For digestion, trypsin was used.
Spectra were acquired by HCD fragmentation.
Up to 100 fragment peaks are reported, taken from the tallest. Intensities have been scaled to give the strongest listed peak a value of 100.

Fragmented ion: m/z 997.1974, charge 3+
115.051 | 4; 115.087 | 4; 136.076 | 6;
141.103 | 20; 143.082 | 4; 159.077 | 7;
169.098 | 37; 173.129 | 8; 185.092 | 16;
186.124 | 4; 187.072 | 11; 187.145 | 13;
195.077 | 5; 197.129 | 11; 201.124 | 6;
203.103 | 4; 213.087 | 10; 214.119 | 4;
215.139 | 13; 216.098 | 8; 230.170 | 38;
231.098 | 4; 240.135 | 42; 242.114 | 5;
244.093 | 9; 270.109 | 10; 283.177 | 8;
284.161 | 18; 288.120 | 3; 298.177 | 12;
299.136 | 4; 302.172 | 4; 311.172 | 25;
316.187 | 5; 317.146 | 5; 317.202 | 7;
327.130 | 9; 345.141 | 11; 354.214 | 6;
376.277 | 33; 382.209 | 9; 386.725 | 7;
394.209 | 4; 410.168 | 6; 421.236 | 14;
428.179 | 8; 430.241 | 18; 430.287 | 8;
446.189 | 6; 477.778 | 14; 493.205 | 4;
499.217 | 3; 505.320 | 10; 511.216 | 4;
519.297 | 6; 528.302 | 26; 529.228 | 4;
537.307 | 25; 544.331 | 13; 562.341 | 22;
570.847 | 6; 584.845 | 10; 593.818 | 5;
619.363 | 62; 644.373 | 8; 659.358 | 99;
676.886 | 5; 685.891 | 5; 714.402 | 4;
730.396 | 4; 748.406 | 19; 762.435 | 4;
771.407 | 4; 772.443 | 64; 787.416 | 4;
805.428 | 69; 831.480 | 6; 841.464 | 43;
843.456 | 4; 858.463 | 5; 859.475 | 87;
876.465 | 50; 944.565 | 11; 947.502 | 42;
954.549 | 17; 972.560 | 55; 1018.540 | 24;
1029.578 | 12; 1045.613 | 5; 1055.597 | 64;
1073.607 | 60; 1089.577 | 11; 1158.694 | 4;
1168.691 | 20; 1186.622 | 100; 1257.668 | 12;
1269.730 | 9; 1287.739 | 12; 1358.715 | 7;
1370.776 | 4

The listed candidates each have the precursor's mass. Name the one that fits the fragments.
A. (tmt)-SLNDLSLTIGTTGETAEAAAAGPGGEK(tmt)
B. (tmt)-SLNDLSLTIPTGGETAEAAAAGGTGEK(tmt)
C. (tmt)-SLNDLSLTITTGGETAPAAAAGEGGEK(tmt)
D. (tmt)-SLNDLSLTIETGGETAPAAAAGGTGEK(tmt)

Pick C, (tmt)-SLNDLSLTITTGGETAPAAAAGEGGEK(tmt). Number of matched b and y ions: 16 for A, 11 for B, 23 for C and 13 for D.

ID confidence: 99%
Peak labels: internal GG at 115.051, internal AA-CO at 115.087, internal AP-CO at 141.103, internal AA at 143.082, internal TG at 159.077, internal AP at 169.098, internal LS-CO at 173.129, internal TT-H2O at 185.092, internal GE at 187.072, internal LT-CO at 187.145, internal LT-H2O at 197.129, internal LS at 201.124, internal TT at 203.103, internal ET-H2O at 213.087, internal AAA at 214.119, internal LT at 215.139, internal TGG at 216.098, whole tag at 230.170, internal ET at 231.098, internal APA at 240.135, internal GGE at 244.093, internal GET-H2O at 270.109, internal SLT-H2O at 284.161, internal GET at 288.120, internal TIT-H2O at 298.177, internal SLT at 302.172, internal APAA at 311.172, internal TIT at 316.187, internal TTGG at 317.146, b1+ at 317.202, internal TGGE at 345.141, y1+ at 376.277, internal PAAAA at 382.209, y6-H2O++ at 394.209, b2+ at 430.287, y2+ at 505.320, b3+ at 544.331, y3+ at 562.341, y11++ at 593.818, y4+ at 619.363, b4+ at 659.358, y5-H2O+ at 730.396, y5+ at 748.406, b5+ at 772.443, y6-H2O+ at 787.416, y6+ at 805.428, a6+ at 831.480, b6-H2O+ at 841.464, b6+ at 859.475, y7+ at 876.465, a7+ at 944.565, y8+ at 947.502, b7-H2O+ at 954.549, b7+ at 972.560, y9+ at 1018.540, a8+ at 1045.613, b8-H2O+ at 1055.597, b8+ at 1073.607, y10+ at 1089.577, b9-H2O+ at 1168.691, y11+ at 1186.622, y12+ at 1257.668, b10-H2O+ at 1269.730, b10+ at 1287.739, y13+ at 1358.715, b11-H2O+ at 1370.776